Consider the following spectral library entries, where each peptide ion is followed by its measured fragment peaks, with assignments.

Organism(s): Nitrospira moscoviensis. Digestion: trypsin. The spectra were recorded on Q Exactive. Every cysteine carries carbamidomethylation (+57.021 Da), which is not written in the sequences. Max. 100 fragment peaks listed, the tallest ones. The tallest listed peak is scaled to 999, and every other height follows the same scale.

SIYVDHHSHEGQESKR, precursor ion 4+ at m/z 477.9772
136.0752 678 imm. Y
147.1119 78
149.0436 77
153.5914 44
158.3902 32
167.0540 171
168.0549 67
173.1278 999 a2
175.1184 215 y1
201.1224 114 b2
221.0830 63
222.0836 37
223.0623 87
225.0414 182
225.0975 101 int. HS
235.1428 256 int. YV-28
239.0933 329
241.0916 74
253.0919 120 int. DH
263.1375 58 int. YV
275.1229 56 int. HH
294.1807 81
295.1018 112
297.1016 56
299.0594 221
301.0234 49
301.0580 115
329.2306 44
330.1592 91
355.0685 177
357.2240 67
370.1224 188
371.1211 114
377.2103 51
390.2456 73 y3
424.6910 83
438.5432 48
444.5464 87 y11^3
449.2362 50
470.3512 50
492.2932 46
516.2426 51
520.2876 97
529.2543 74 y9^2
564.2699 50
564.5952 60
570.2632 76 y14^3
588.7824 47 y10-18^2
597.7816 183 y10^2
666.3115 95 y11^2
677.3139 44
704.3679 136 y6
723.8220 131 y12^2
734.3801 114
773.3532 75 y13^2
773.8693 50
833.4105 128 y7
906.3589 45
1055.5822 45
1057.4875 62 y9
1116.1456 52
Est. probability: 99%

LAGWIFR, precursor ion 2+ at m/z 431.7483
60.0562 14
62.1973 14
69.0705 28
70.0657 56
72.0294 65
72.0339 42
72.0811 91
73.0474 20
84.0811 89
86.0966 999 imm. L/I
86.9350 10
89.0601 16
91.0577 66
92.9117 15
96.9394 16
98.9842 135
104.0530 35
110.0714 13
111.1165 55
112.0871 26 imm. R-17
116.0699 14
120.0805 209 imm. F
129.1020 50
130.0649 63
130.7240 12
132.0803 13
133.0854 20
136.0753 48
140.7123 12
141.9038 11
153.5867 14
157.1327 236 a2
158.0920 39 y1-17
159.0911 151 imm. W
167.0549 20
169.1339 16
170.0597 35
175.1180 182 y1
185.1278 104 b2
187.0864 22
197.1653 13
208.9541 20
210.9501 13
216.1118 25 int. GW-28
217.1367 24
233.1640 103 int. IF-28
242.1471 15 b3
244.1069 65 int. GW
245.1302 25
249.1234 13
258.1199 12
261.1591 34 int. IF
268.9220 12
271.1759 32
272.1736 16
272.9060 10
288.2003 12
302.6652 17 y4-17^2
305.1597 41 y2-17
315.1425 19 int. AGW
322.1863 28 y2
334.1741 12
338.1818 14
340.7985 19
344.9752 48
356.5281 13
357.1912 14 int. GWI
360.0262 23
361.0242 81
365.4897 13
400.2309 14
409.2169 47
418.2418 21 y3-17
435.2680 73 y3
440.2512 14
472.3211 38
486.2517 13
527.4998 13
559.7473 13
583.3569 19
595.2902 42
601.3646 80
678.3699 151 y5
748.4337 29
749.4088 70 y6
750.4015 37
Est. probability: 99%